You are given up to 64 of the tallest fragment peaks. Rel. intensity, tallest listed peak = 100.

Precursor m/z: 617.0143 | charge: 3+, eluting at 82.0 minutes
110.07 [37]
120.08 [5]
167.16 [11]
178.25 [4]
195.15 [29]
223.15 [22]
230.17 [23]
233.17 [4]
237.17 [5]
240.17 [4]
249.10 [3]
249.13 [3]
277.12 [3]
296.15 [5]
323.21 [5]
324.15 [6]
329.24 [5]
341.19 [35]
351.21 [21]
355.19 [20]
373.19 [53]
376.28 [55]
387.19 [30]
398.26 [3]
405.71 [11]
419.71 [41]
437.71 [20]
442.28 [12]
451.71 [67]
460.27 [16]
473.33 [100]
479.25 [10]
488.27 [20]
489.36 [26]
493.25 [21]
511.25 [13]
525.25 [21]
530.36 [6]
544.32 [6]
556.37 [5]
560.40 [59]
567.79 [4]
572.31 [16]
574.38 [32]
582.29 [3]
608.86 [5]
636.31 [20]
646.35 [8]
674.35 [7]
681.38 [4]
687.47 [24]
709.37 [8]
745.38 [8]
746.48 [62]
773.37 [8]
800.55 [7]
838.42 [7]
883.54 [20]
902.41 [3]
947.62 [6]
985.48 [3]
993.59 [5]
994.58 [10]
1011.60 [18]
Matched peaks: imm(H) = 110.07, imm(F) = 120.08, cleaved tag = 230.17, y2++ = 237.17, b1+ = 329.24, y1+ = 376.28, b4++ = 387.19, b5++ = 451.71, y2+ = 473.33, b6++ = 525.25, y3-H2O+ = 556.37, b3-CH4SO+ = 572.31, y3+ = 574.38, b3+ = 636.31, y4+ = 687.47, b4-CH4SO+ = 709.37, b4+ = 773.37, y5+ = 800.55, b5-CH4SO+ = 838.42, b5+ = 902.41, y6+ = 947.62, b6-CH4SO+ = 985.48
Peptide: (+229.16)-VC(+57.02)M(+15.99)HEFIITPK(+229.16) (prob. 0.99)
PTMs: a TMT 6/10/11-plex tag on the N-terminus, carbamidomethylation on C2, oxidation on M3 and a TMT 6/10/11-plex tag on K11; Molecular formula: C78[13C]8H139N17[15N]2O21S2; Calculated mass: 1848.0043 Da; Mass error: +9.0 ppm; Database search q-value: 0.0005; Protein's organism: Desulfitobacterium hafniense; Precursor neutral mass: 1848.021 Da

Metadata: The specimen is from Desulfitobacterium hafniense DCB-2. The sample: strain: DCB-2; material: cells; extract: OFF-Gel peptide fraction; fraction: 09. The proteins underwent trypsin digestion. Note that the data were acquired on Orbitrap Fusion Lumos with HCD fragmentation.